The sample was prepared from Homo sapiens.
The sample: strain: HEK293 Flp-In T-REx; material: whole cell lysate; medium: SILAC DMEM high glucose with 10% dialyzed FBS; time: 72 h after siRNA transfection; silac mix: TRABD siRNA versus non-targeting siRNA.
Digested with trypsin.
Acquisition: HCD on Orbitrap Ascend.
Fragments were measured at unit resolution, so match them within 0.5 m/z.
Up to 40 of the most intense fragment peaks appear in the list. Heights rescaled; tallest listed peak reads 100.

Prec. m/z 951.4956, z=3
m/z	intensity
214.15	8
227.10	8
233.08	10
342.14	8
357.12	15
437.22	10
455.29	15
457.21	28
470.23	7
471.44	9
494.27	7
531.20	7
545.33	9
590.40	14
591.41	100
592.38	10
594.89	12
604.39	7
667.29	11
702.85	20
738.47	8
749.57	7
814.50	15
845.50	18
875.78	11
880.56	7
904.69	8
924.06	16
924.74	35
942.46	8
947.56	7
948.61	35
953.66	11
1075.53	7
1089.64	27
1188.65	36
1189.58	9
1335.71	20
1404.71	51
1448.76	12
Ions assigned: 494.27 y4, 591.41 y5, 738.47 y6, 948.61 y8, 1404.71 y12, 702.85 y12^2, 845.50 b7, 942.46 b8, 1089.64 b9, 545.33 b9^2, 1188.65 b10, 594.89 b10^2, 1335.71 b11, 1448.76 b12, 437.22 a4, 233.08 b4^2 or a2, 592.38 y5 M+1, 1189.58 b10 M+1
Leading candidate: LFGFK(+8)EDPFVFIPEDDPLFPPIEK(+8) - fairly high, 90%
Modifications: a heavy SILAC label on K5 and a heavy SILAC label on K24; Theoretical neutral mass: 2851.4695 Da; Precursor mass error: -1.6 ppm; Backbone bonds with an ion: 10 of 23; Protein match: RNA cytosine C(5)-methyltransferase NSUN2 (NSUN2, Q08J23); Neutral mass: 2851.465 Da